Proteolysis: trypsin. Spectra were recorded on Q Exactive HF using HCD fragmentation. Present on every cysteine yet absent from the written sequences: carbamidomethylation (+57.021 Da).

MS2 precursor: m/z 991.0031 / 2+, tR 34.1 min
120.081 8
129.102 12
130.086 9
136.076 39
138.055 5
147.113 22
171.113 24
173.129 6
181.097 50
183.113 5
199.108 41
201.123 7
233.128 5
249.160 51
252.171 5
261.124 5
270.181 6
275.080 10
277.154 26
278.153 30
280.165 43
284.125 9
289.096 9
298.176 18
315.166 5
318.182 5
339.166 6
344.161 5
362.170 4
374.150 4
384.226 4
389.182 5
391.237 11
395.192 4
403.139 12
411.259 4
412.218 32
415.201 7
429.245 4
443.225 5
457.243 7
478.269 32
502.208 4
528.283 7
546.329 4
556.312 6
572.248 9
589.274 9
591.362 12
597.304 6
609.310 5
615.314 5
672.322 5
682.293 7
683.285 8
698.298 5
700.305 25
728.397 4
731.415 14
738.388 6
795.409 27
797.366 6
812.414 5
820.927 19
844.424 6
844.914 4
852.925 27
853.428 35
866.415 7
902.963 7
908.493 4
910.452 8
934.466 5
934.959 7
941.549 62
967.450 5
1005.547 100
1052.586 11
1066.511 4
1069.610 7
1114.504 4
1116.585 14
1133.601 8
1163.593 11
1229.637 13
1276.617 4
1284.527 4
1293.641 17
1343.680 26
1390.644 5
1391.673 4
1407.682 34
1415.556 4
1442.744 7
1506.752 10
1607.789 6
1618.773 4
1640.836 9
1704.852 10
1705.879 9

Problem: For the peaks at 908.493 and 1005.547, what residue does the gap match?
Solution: Observed difference: 97.054. Matching residue: proline (P). Residue mass: 97.053.

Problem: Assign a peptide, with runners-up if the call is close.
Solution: IYPTVNCQPLGM(+15.99)ISLMK
Certainty: 99%

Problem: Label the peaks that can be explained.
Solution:
mz,ion
129.102,y1-H2O
130.086,y1-NH3
136.076,imm(Y)
147.113,y1
171.113,LG internal
173.129,TV-CO internal
181.097,PT-H2O internal
183.113,TV-H2O internal
199.108,PT internal
201.123,TV internal
249.160,a2
261.124,y2-NH3
275.080,NC internal
277.154,b2
278.153,y2
280.165,PTV-H2O internal
289.096,CQ internal
298.176,PTV internal
315.166,TVN internal
344.161,YPT-H2O internal
362.170,YPT internal
374.150,VNC internal
391.237,y3
403.139,NCQ internal
412.218,PTVN internal
415.201,PLGM(+15.99) internal
457.243,b4-H2O
478.269,y4
502.208,VNCQ internal
528.283,PLGM(+15.99)I internal
556.312,b5-H2O
572.248,PTVNC internal
591.362,y5
615.314,PLGM(+15.99)IS internal
700.305,PTVNCQ internal
731.415,y7-CH4SO
738.388,y6
795.409,y7
820.927,y15-CH4SO++
844.424,y15-NH3++
852.925,y15++
853.428,y15++ isotope
908.493,y8
934.466,y16++
941.549,y9-CH4SO
1005.547,y9
1069.610,y10-CH4SO
1116.585,y10-NH3
1133.601,y10
1229.637,y11-CH4SO
1276.617,y11-NH3
1293.641,y11
1343.680,y12-CH4SO
1390.644,b12
1407.682,y12
1442.744,y13-CH4SO
1506.752,y13
1607.789,y14
1704.852,y15

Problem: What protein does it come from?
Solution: Kininogen-1 (KNG1, P01042), residues 364 to 380.

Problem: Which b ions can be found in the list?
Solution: b2 and b12.

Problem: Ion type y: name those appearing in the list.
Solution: y1, y2, y3, y4, y5, y6, y7, y8, y9, y10, y11, y12, y13, y14, y15 and y16.

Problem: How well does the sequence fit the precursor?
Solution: That is an error of +1.7 ppm, since the calculated m/z is 991.0014.